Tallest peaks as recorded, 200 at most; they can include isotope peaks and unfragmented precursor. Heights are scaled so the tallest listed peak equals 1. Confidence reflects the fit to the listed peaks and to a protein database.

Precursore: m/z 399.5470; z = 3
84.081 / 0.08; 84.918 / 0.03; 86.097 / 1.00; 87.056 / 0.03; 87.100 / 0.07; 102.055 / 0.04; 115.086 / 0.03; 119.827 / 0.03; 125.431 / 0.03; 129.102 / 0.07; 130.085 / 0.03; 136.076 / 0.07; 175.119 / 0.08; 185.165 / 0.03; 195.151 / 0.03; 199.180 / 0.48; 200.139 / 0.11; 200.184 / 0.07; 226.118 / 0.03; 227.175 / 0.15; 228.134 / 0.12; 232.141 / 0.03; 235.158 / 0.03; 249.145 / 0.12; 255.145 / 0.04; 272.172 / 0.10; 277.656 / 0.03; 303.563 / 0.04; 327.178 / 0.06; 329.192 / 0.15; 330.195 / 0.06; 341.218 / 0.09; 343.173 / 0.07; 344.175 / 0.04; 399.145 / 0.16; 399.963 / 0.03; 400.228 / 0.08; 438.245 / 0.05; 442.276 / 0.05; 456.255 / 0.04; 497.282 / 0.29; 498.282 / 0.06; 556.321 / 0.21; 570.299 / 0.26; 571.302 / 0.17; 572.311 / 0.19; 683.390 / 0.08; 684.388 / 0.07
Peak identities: 86.097: imm(L/I); 87.056: a_1; 87.100: imm(L/I) 13C; 102.055: imm(E); 175.119: y_1; 200.139: a_2; 226.118: internal-PQ; 228.134: b_2; 249.145: y_4++; 255.145: y_2-NH3; 272.172: y_2; 497.282: y_4; 498.282: y_4 13C
Interpretation: NLTEELPQPR
Match confidence: 90%
Modifications: none
Mass error: -0.4 ppm
Cleavages seen: 4 of 9
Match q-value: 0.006
Protein: Large ribosomal subunit protein uL13m (MRPL13, Q3SYS1)
Location: 140-149
Organism: Bos taurus
Order not fixed by the main ion series: N1-L2, T3-L6, P7-Q8

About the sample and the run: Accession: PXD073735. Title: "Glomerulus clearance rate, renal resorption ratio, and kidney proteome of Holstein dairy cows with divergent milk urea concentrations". This one is from Bos taurus. The sample: strain: German Holstein; material: kidney cortex and medulla; medium: total mixed ration, 15% crude protein. The protease used was trypsin. Acquisition was done on Q Exactive HF.